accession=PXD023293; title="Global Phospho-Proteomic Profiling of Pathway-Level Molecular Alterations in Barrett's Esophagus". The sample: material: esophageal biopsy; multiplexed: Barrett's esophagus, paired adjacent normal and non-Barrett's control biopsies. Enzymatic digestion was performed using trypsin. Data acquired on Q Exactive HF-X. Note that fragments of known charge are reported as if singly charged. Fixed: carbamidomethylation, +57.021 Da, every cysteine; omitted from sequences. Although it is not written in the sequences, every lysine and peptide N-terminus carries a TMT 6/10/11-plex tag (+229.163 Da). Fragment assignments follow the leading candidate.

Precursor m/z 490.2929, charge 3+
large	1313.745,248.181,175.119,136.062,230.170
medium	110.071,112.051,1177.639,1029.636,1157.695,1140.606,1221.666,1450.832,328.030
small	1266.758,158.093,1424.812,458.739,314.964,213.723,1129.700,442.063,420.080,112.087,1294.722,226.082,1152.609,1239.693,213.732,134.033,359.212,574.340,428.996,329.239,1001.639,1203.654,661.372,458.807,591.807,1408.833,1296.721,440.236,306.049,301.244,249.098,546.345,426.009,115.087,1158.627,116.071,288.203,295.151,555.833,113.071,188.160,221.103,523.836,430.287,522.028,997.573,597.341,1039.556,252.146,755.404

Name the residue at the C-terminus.
Arginine (R)

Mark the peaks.
175.119 [y1], 440.236 [y3], 997.573 [y6], 555.833 [y7(2+)], 359.212 [b1], 1029.636 [b5], 1157.695 [b6], 158.093 [y1-NH3], 295.151 [y2-NH3], 1001.639 [a5], 1129.700 [a6], 110.071 [Imm-H], 112.087 [Imm-R-NH3], 230.170 [tag ion]

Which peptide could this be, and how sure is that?
ELKAEQHR (98%)